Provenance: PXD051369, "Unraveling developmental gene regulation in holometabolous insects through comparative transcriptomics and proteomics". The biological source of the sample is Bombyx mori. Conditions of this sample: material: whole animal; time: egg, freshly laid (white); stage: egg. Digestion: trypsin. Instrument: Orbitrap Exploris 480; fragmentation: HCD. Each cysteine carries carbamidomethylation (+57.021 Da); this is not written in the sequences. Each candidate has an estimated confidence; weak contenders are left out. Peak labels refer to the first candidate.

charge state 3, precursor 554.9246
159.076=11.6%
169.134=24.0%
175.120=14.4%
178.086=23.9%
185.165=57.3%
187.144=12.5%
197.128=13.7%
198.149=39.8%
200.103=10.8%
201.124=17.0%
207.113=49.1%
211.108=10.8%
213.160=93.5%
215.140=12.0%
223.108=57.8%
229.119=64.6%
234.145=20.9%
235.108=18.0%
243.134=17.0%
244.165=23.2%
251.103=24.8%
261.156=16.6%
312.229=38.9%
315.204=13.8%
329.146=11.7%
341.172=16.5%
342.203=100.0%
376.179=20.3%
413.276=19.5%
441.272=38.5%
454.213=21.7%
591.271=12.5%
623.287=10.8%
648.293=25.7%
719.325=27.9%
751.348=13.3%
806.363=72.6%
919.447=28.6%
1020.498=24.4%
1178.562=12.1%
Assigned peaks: y3 = 454.213, y4 = 591.271, y5 = 648.293, y6 = 719.325, y7 = 806.363, y8 = 919.447, y9 = 1020.498, y11 = 1178.562, b2 = 251.103, a2 = 223.108
Candidate: YSFSGTTLSAGHCFK
Est. probability: 0.99
Monoisotopic mass: 1661.7508 Da | Bonds covered: 9 of 14 | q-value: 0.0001 | Protein: Immunoglobulin domain-containing protein (A0A8R2C6M8) | Location: 70-84 | Neutral mass: 1661.752 Da | Residues the ladder does not order: Y1-S2, F3-S4, G5-T6, C13-K15